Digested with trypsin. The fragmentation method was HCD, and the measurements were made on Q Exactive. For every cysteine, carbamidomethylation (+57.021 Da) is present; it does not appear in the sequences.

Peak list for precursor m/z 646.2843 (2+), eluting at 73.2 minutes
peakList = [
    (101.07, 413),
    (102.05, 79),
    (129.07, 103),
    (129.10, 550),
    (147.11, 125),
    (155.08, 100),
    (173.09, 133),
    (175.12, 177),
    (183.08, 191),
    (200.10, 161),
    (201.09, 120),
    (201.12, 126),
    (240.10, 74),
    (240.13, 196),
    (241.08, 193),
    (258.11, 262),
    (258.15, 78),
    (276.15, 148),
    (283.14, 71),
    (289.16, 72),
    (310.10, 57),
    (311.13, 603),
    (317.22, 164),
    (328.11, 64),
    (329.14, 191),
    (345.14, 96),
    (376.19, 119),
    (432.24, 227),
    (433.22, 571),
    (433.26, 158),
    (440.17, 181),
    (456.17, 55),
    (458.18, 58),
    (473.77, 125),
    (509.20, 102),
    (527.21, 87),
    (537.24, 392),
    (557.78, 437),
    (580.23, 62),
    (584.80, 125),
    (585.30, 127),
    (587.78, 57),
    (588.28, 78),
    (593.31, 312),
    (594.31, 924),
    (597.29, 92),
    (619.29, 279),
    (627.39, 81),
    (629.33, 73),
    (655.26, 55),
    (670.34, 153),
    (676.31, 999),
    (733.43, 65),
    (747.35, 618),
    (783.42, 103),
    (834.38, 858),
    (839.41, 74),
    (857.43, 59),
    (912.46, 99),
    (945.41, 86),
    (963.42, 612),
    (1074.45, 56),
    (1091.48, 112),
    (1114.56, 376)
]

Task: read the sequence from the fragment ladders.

From precursor m/z 646.2843 and charge 2+, the neutral mass comes to 1290.554 Da.

y fragments, read from the C-terminus, starting with one water and one proton (19.018):
y1 175.12: +156.10 = R
y2 289.16: +114.04 = N
y3 376.19: +87.03 = S
y4 433.22: +57.03 = G
y5 619.29: +186.07 = W
y6 676.31: +57.02 = G
y7 747.35: +71.04 = A
y8 834.38: +87.03 = S
y9 963.42: +129.04 = E
y10 1091.48: +128.06 = Q
Step from the final y ion to the whole peptide (MH+): 200.08 = a gap (could be A + E, in either order)

b series, N-terminal residue first, counted from a proton (1.007):
b2 201.09: +200.08 = a gap (could be A + E, in either order)
b3 329.14: +128.05 = Q
b4 458.18: +129.04 = E

So far the sequence reads [gap 200.08]QESAGWGSNR, with masses in place of the unread parts.

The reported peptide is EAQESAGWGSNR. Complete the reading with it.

EA weighs 200.080, for the gap of 200.08.
Its calculated mass is 1290.559 Da, and the precursor gives 1290.554.

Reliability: almost certain, 99%
Peak annotations: immonium Q at 101.07, a1 at 102.05, internal AG at 129.07, a2 at 173.09, y1 at 175.12, b2-H2O at 183.08, internal AQ at 200.10, b2 at 201.09, internal QE-H2O at 240.10, internal QE at 258.11, y2 at 289.16, b3-H2O at 311.13, b3 at 329.14, internal QES at 345.14, y3 at 376.19, y4 at 433.22, b4-H2O at 440.17, b4 at 458.18, b5-H2O at 527.21, y10-H2O^2 at 537.24, y5 at 619.29, b7-H2O at 655.26, y6 at 676.31, y7 at 747.35, y8 at 834.38, y9-H2O at 945.41, y9 at 963.42, y10-NH3 at 1074.45, y10 at 1091.48